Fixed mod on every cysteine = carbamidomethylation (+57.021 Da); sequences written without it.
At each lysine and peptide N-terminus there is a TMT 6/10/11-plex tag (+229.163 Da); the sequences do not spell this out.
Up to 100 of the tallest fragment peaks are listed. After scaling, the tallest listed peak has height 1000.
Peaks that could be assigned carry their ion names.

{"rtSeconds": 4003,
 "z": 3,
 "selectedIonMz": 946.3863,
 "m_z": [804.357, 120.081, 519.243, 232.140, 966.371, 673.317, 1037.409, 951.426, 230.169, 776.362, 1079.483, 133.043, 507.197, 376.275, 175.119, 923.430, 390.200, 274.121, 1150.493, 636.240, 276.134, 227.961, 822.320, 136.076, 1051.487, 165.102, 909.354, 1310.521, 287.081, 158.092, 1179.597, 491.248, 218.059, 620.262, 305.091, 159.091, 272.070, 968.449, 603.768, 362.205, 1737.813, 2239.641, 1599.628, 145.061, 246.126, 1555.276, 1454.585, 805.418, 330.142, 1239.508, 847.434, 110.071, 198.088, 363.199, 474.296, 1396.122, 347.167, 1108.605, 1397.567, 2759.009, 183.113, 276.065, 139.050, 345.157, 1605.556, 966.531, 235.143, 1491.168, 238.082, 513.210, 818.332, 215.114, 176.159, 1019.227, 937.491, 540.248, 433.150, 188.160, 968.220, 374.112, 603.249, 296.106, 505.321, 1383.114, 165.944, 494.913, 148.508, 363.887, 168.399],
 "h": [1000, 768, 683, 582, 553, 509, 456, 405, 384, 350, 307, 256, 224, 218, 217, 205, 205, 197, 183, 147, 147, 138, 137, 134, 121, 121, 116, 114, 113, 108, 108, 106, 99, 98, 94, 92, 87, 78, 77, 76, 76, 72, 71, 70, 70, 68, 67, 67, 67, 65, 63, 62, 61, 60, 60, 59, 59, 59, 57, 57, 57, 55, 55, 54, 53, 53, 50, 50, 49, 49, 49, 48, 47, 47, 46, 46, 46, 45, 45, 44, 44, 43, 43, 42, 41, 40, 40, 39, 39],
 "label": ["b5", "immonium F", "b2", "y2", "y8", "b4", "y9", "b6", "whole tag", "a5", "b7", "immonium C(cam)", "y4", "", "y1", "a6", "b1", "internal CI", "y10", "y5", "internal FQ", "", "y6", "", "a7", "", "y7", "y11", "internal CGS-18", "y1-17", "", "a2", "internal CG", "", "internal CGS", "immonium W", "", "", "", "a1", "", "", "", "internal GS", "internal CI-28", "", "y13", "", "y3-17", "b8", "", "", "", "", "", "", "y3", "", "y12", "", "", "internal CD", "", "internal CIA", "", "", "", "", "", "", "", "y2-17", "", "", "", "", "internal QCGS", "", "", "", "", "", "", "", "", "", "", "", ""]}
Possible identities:
  CEPGMFQCGSGSCIAGSWECDGR	0.99
Modifications: only the fixed ones; Error: +1.3 ppm; Intensity explained: 76%; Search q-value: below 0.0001; Precursor neutral mass: 2836.137 Da; Residues whose order the peaks leave open: P3-G4, G9-S10

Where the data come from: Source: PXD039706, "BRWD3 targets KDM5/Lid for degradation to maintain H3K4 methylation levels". This one is from Drosophila melanogaster. Protein cleavage by trypsin. Fragment spectra were generated by HCD and measured on Orbitrap Fusion.